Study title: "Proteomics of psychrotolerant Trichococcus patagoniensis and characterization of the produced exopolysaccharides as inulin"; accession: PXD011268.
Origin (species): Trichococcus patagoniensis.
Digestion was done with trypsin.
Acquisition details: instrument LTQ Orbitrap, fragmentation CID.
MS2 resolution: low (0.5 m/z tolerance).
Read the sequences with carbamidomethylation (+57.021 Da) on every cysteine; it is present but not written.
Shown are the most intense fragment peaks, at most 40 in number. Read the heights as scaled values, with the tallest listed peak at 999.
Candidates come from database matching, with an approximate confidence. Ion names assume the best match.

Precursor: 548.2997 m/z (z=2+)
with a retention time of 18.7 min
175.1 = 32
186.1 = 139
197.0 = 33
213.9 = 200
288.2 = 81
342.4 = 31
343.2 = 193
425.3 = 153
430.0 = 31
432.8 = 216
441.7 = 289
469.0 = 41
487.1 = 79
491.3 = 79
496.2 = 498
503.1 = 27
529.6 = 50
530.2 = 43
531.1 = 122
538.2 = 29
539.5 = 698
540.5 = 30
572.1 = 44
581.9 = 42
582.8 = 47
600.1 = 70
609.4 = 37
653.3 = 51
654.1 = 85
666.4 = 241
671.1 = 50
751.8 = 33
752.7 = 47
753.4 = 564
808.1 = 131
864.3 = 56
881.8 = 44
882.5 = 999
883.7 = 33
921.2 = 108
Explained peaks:
- 175.1: y(1) +R
- 288.2: y(2) +I
- 425.3: y(3) +H
- 496.2: y(4) +A
- 609.4: y(5) +I
- 666.4: y(6) +G
- 753.4: y(7) +S
- 882.5: y(8) +E
- 441.7: y(8)++
- 491.3: y(9)++ +V
- 213.9: b(2) +NV
- 343.2: b(3) +E
- 430.0: b(4) +S
- 487.1: b(5) +G
- 600.1: b(6) +I
- 671.1: b(7) +A
- 808.1: b(8) +H
- 921.2: b(9) +I
- 864.3: y(8)-H2O
- 432.8: y(8)-H2O++
- 197.0: b(2)-NH3
- 469.0: b(5)-H2O
- 653.3: b(7)-H2O
- 654.1: b(7)-NH3
- 186.1: a(2)
- 572.1: a(6)
- 539.5: precursor-H2O++
- 883.7: y(8) iso1
Top candidate: NVESGIAHIR
Estimated confidence: confident
Not ruled out: nothing close
Molecular formula: C46H78N16O15
Calculated mass: 1094.5833 Da
Mass error: +1.5 ppm
Matched intensity: 91%
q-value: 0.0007
Source protein: Small ribosomal subunit protein uS11 (rpsK, A0A2T5IP70)
Residues: 14-23
Protein's organism: Trichococcus patagoniensis
Precursor neutral mass: 1094.585 Da
Residues whose order the peaks leave open: none